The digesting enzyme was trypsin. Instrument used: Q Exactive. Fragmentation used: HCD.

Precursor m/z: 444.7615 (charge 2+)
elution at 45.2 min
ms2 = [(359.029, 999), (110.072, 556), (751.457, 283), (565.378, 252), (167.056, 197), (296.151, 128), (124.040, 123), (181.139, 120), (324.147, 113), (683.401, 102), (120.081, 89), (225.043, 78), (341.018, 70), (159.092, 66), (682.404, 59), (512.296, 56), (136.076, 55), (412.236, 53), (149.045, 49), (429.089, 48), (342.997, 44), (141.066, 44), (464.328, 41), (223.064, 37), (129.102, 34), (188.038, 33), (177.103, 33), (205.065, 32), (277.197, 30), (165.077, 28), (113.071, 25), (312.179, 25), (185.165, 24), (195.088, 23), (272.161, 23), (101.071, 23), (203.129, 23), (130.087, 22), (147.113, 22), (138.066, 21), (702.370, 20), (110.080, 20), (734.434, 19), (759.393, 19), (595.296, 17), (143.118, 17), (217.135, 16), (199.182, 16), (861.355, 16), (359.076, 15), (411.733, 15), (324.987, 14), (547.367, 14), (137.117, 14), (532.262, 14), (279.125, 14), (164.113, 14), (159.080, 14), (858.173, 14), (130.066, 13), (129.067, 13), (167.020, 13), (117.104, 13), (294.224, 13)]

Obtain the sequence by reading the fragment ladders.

The precursor has m/z 444.7615 and charge 2+, which gives a neutral mass of 887.508 Da.

y series, read from the C-terminus, starting from water plus a proton (19.018):
y1 181.139: +162.121 = R(+6.02)
y2 294.224: +113.085 = L/I
y4 464.328: +170.104 = a gap that may be A + V, or G + L/I (this step gives no order)
y5 565.378: +101.050 = T
y6 751.457: +186.079 = W
From the last y ion to the whole peptide (MH+): 137.06 = H

With a proton (1.007) as the starting point, the b ladder from the N-terminus reads:
b2 324.147: +323.140 = a gap that may be H + W (this step gives no order)
b? 595.296: +271.149 = a gap (residues unknown)
Remaining mass between the last b ion and MH+ - H2O: 275.21 = a gap (residues unknown)

What the steps support is HWT(170.104 Da)LR[+6.0201]; they leave the rest open. I and L are not distinguished.

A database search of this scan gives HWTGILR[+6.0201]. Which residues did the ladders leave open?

170.104: GI, 170.106 by calculation
Its calculated mass is 887.507 Da, and the precursor gives 887.508.

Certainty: high
Peak annotations:
  110.072 imm. H
  159.092 imm. W
  164.113 y1-NH3
  181.139 y1
  272.161 internal-TGI
  277.197 y2-NH3
  294.224 y2
  296.151 a2
  324.147 b2
  464.328 y4
  547.367 y5-H2O
  565.378 y5
  595.296 b5
  734.434 y6-NH3
  751.457 y6